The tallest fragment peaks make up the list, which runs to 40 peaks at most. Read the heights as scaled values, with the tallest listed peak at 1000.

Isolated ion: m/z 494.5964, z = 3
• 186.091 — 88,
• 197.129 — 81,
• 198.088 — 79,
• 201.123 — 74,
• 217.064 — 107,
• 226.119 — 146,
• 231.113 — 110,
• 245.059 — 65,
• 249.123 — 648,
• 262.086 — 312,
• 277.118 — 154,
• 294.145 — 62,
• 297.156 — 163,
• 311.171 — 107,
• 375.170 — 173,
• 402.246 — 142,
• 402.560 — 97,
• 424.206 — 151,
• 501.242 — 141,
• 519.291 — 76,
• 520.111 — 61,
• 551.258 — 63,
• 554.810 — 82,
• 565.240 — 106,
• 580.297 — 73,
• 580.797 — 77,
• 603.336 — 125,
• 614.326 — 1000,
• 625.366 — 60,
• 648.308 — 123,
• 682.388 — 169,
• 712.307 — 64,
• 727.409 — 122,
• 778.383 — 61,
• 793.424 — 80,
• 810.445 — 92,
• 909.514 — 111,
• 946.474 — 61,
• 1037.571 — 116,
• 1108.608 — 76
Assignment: FEPAGAVQGHEVIK, probability 0.99
Elemental formula: C67H104N18O20
Error: -0.0 ppm
Explained intensity: 39%
Bond coverage: 7 of 13
Protein match: Vitamin B12-dependent ribonucleotide reductase (CT0578, Q8KEV4)
Location: 998-1011
Order not fixed by the main ion series: F1-E2, G5-A6, H10-K14
Peak assignments:
625.366: y5
682.388: y6
810.445: y7
909.514: y8
1037.571: y10
519.291: y10²⁺
1108.608: y11
554.810: y11²⁺
603.336: y12²⁺
402.560: y12³⁺
277.118: b2
793.424: y7-NH3
249.123: a2
226.119: internal-PAG
297.156: internal-PAGA

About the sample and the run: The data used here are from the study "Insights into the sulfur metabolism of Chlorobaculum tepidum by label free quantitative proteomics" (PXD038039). Organism of origin: Chlorobaculum tepidum TLS. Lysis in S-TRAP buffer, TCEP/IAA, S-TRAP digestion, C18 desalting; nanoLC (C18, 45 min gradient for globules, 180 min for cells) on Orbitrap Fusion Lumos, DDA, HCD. Recorded for this sample: material: whole cell lysate; time: 40 hours post incubation. The sample was digested using trypsin. Tandem mass spectra were obtained by HCD.